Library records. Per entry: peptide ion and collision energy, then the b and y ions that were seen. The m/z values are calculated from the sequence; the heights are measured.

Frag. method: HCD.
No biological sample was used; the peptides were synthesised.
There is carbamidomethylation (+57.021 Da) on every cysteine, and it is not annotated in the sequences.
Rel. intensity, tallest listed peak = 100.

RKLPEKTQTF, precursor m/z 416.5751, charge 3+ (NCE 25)
166.086 66 y1
199.647 5 b3++
248.174 6 b4++
267.134 27 y2
285.203 9 b2
312.695 7 b5++
376.742 8 b6++
398.287 31 b3
425.719 27 y7++
427.266 8 b7++
491.296 39 b8++
541.819 100 b9++
624.335 6 y5
752.478 5 b6
753.378 4 y6
850.430 8 y7
853.525 4 b7

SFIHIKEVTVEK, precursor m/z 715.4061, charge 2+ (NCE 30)
147.113 41 y1
235.108 32 b2
276.155 30 y2
375.224 6 y3
476.271 10 y4
485.251 56 b4
541.814 100 y9++
598.356 71 y10++
671.890 6 y11++
704.383 18 y6
832.477 65 y7
945.562 60 y8
954.541 17 b8
1082.620 46 y9
1154.657 25 b10
1283.699 24 b11

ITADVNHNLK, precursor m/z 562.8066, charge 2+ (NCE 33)
147.113 35 y1
215.139 50 b2
260.197 6 y2
362.709 8 y6++
374.240 23 y3
401.203 12 b4
420.222 18 y7++
455.741 35 y8++
506.265 62 y9++
511.299 27 y4
625.342 41 y5
724.410 38 y6
839.437 61 y7
865.416 17 b8
910.474 100 y8
978.500 5 b9
1011.522 56 y9

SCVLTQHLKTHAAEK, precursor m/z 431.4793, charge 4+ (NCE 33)
147.113 67 y1
248.070 60 b2
276.155 13 y2
278.148 4 y5++
345.530 5 y9+++
347.138 6 b3
347.193 16 y3
388.216 3 y10+++
392.719 7 y7++
418.230 26 y4
421.898 17 y11+++
449.261 5 y8++
459.593 28 y12+++
517.791 62 y9++
526.268 4 b14+++
555.289 17 y5
581.820 18 y10++
632.344 100 y11++
656.336 28 y6
688.886 58 y12++
738.420 35 y13++
784.431 26 y7
897.515 18 y8
1034.574 12 y9

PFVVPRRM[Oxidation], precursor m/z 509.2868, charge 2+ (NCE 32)
166.053 100 y1
245.128 45 b2
344.197 33 b3
426.764 17 b7++
443.265 9 b4
460.760 4 y7++
575.308 6 y4
773.445 8 y6

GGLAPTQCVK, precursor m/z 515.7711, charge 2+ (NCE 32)
147.113 6 y1
228.134 68 b3
246.181 1 y2
299.171 10 b4
366.689 39 y6++
402.208 6 y7++
406.212 7 y3
534.270 7 y4
635.318 14 y5
732.371 100 y6
803.408 15 y7

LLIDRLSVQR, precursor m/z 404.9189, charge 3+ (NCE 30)
175.119 6 y1
227.175 5 b2
303.178 1 y2
379.735 17 y6++
437.249 12 y7++
489.278 3 y4
493.791 100 y8++
550.333 56 y9++
602.362 3 y5

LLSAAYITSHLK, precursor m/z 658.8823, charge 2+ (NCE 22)
147.113 12 y1
227.175 57 b2
260.197 12 y2
314.207 16 b3
385.245 8 b4
397.256 5 y3
456.282 17 b5
466.764 2 y8++
484.288 14 y4
502.282 7 y9++
529.287 3 b10++
545.798 100 y10++
585.336 29 y5
602.340 27 y11++
619.345 15 b6
698.420 36 y6
732.429 5 b7
833.477 5 b8
861.483 60 y7
932.520 37 y8
1003.557 18 y9
1057.568 5 b10
1090.589 90 y10
1170.652 6 b11
1203.673 2 y11

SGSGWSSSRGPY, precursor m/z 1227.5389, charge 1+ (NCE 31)
279.134 27 y2
289.114 5 b4
336.155 24 y3
492.257 12 y4
562.226 16 b6
579.289 16 y5
666.321 12 y6
753.353 8 y7
892.391 100 b9
939.432 8 y8
949.412 31 b10
996.453 9 y9
1046.465 15 b11
1083.485 4 y10
1140.507 4 y11

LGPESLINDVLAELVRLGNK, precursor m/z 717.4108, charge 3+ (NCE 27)
171.113 6 b2
397.208 11 b4
484.240 9 b5
556.843 3 y10++
587.362 6 y5
597.324 9 b6
606.377 6 y11++
663.891 6 y12++
686.431 6 y6
720.912 40 y13++
777.454 83 y14++
799.515 6 y7
833.996 40 y15++
877.512 100 y16++
928.557 6 y8
939.478 3 b9
942.033 29 y17++
990.560 20 y18++
999.595 9 y9
1019.071 31 y19++
1112.679 6 y10

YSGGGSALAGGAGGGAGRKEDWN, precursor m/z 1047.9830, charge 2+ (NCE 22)
580.236 5 b7
691.305 3 y5
693.320 9 b8
758.369 3 y16++
764.357 8 b9
766.882 2 b19++
793.887 4 y17++
831.403 18 b20++
837.403 4 y18++
865.914 4 y19++
888.917 100 b21++
894.425 4 y20++
904.427 2 y7
922.935 24 y21++
949.437 7 b12
966.451 8 y22++
975.464 2 y8
981.956 50 b22++
1032.486 5 y9
1146.529 13 y11
1274.587 4 y13
1331.609 17 y14
1402.646 13 y15
1515.730 4 y16

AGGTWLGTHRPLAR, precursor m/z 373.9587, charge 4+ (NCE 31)
129.066 10 b2
175.119 17 y1
186.087 1 b3
246.156 2 y2
250.489 1 y6+++
287.135 2 b4
303.179 1 y8+++
306.701 3 y5++
375.230 9 y6++
425.754 9 y7++
454.265 100 y8++
456.293 18 y4
473.214 1 b5
510.807 85 y9++
603.846 38 y10++
654.370 4 y11++

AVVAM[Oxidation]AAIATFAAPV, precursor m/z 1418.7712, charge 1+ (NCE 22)
488.254 2 b5
559.291 6 b6
630.328 20 b7
743.412 49 b8
814.449 44 b9
915.497 36 b10
1062.565 25 b11
1133.602 90 b12
1204.639 100 b13